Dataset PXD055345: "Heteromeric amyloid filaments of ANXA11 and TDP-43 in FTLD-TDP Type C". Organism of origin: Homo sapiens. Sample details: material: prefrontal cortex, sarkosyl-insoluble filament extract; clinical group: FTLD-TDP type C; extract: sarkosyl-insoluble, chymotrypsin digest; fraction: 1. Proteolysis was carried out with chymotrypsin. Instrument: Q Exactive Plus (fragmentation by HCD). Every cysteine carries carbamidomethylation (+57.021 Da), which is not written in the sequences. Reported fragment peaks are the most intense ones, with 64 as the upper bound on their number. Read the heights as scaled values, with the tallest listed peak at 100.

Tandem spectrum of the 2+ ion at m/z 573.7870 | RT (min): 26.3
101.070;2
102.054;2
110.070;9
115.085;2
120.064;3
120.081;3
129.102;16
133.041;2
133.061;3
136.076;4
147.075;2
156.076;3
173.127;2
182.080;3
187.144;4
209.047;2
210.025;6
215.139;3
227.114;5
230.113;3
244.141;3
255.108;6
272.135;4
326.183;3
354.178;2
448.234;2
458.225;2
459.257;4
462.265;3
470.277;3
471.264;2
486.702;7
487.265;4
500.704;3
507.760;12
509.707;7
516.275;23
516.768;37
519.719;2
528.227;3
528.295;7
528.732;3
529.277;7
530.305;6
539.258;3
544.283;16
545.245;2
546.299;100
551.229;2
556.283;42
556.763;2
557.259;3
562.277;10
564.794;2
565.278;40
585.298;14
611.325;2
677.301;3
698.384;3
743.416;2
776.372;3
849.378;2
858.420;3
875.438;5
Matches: {"DRVVDLCRN": "confident, 99%"}
Explained intensity: 29%
Bond coverage: 8 of 8
Protein match: Alkyldihydroxyacetonephosphate synthase, peroxisomal (AGPS, O00116)
Residues: 535-543
Residues the ladder does not order: none
Annotated peaks: precursor-17^2+ = 565.278, y8^2+ = 516.275, b5 = 585.298, b8^2+ = 507.760, y4 = 562.277, b2-17 = 255.108, y7 = 875.438, b2 = 272.135, b6 = 698.384, a2 = 244.141, y1 = 133.061, y5 = 677.301, b4 = 470.277, b7 = 858.420, y6 = 776.372, y4-17 = 545.245, b3-17 = 354.178, immonium C(cam) = 133.041